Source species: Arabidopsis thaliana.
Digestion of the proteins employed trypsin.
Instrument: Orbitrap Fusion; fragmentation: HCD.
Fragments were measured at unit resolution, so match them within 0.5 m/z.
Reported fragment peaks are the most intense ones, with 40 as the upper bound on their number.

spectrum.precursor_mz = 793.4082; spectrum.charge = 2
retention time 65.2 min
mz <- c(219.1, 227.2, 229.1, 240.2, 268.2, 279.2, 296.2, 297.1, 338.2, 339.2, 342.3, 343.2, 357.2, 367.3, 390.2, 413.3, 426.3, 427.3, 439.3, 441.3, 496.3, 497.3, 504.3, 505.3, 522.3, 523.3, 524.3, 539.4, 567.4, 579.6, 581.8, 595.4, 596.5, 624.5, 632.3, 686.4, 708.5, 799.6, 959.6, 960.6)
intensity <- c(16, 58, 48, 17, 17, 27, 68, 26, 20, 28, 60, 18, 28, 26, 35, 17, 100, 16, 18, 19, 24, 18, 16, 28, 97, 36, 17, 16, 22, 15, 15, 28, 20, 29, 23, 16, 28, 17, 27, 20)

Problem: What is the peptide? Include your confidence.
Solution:
#1 LDLVGPIVEQPEYN (confidence 0.95)

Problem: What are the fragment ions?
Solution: y4 at 522.3; y2 at 296.2; b3 at 342.3; b2 at 229.1; y4 iso1 at 523.3; y4-NH3 at 505.3; b7 at 708.5; b6 at 595.4; y2-NH3 at 279.2; y5-H2O at 632.3; a6 at 567.4; b4 at 441.3; a4 at 413.3; y4-H2O at 504.3

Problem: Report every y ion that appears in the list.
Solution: y2 and y4.

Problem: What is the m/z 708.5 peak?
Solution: The signal at m/z 708.5 is annotated b7: the first 7 residues (LDLVGPI), charge 1+.

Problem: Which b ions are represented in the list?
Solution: b2, b3, b4, b6 and b7.